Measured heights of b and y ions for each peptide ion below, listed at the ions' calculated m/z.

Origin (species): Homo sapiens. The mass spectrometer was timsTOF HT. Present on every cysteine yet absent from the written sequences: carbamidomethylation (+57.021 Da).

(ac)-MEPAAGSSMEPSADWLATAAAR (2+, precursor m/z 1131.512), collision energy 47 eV
400.1537 18 b3
471.1908 58 b4
489.2780 32 y5
542.2279 30 b5
560.3151 33 y6
599.2494 38 b6
686.2814 28 b7
974.5054 29 y9
1033.3965 34 b10
1045.5425 34 y10
1229.6273 76 y12
1358.6699 100 y13
1403.5454 38 b14

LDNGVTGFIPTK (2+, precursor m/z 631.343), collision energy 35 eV
248.1605 61 y2
345.2133 100 y3
400.1827 51 b4
499.2511 63 b5
662.3872 44 y6
763.4349 39 y7
917.4727 36 b9
1148.5946 35 y11

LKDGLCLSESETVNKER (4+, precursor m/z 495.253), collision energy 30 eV
414.2347 18 b4
432.2565 35 y3
481.7487 67 y8^2+
546.2700 51 y9^2+
546.2994 35 y4
645.3679 20 y5
646.3281 73 y11^2+
687.3494 100 b6
746.4155 30 y6
800.4335 28 b7
875.4581 23 y7
887.4655 19 b8
962.4902 13 y8

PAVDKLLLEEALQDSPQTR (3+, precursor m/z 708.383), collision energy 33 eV
416.2014 100 y7^2+
501.2780 52 y4
588.3100 99 y5
624.3715 69 b6
646.8766 44 b12^2+
693.8466 100 y12^2+
703.3369 35 y6
768.4194 97 b14^2+
811.9354 80 b15^2+
831.3955 36 y7
944.4796 42 y8
1015.5167 28 y9
1179.6620 64 b11

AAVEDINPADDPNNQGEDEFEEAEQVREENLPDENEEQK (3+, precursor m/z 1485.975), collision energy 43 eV
599.3035 72 b6
713.3464 43 b7
881.4363 44 b9
988.4218 57 y8
996.4633 85 b10
1111.4902 100 b11
1208.5430 37 b12

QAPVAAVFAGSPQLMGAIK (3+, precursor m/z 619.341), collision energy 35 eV
429.2493 74 y8^2+
467.2613 59 b5
519.2960 53 y5
538.2984 42 b6
632.3800 100 y6
637.3668 98 b7
857.4913 29 y8
1001.5448 57 y10

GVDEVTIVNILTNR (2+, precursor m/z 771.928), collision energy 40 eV
272.1241 66 b3
390.2096 30 y3
401.1667 70 b4
500.2351 50 b5
503.2936 88 y4
601.2828 62 b6
616.3777 29 y5
714.3668 42 b7
730.4206 26 y6
813.4352 26 b8
829.4890 100 y7
927.4782 38 b9
942.5731 68 y8
1040.5623 35 b10
1043.6207 81 y9
1142.6892 34 y10
1271.7318 47 y11
1386.7587 16 y12

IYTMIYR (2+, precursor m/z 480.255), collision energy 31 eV
277.1547 60 b2
338.1823 100 y2
451.2664 56 y3
582.3068 71 y4
683.3545 60 y5
846.4178 64 y6

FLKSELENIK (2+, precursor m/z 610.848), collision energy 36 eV
260.1969 26 y2
374.2398 62 y3
389.2547 22 b3
476.2867 17 b4
503.2824 100 y4
605.3293 13 b5
616.3665 42 y5
718.4134 14 b6
745.4091 49 y6
832.4411 47 y7
847.4560 27 b7
960.5360 24 y8
961.4989 22 b8
1073.6201 17 y9

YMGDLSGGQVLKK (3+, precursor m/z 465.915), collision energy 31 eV
244.1838 58 y4^2+
275.2078 67 y2
295.1111 57 b2
336.7238 53 y6^2+
352.1326 29 b3
388.2918 40 y3
408.7505 34 y8^2+
465.2926 39 y9^2+
467.1595 38 b4
487.3603 44 y4
522.8060 42 y10^2+
551.3168 65 y11^2+
580.2436 29 b5
615.4188 27 y5
667.2756 23 b6
672.4403 38 y6
729.4617 67 y7
816.4938 100 y8
929.5778 24 y9
1044.6047 23 y10
1101.6262 14 y11

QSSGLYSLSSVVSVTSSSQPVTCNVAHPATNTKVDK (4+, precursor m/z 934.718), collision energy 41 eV
473.2354 15 b5
489.3031 52 y4
636.2988 59 b6
723.3308 100 b7
777.8883 47 y14^2+
828.4121 18 y15^2+
923.4469 21 b9
926.4727 85 y17^2+
973.5313 12 y9
990.5020 39 y18^2+
1010.4789 22 b10
1034.0181 35 y19^2+
1077.5341 25 y20^2+
1109.5474 41 b11
1110.5902 18 y10
1121.0500 25 y21^2+
1171.5739 18 y22^2+
1208.6157 32 b12
1221.1082 36 y23^2+
1264.6241 24 y24^2+
1450.7246 23 y28^2+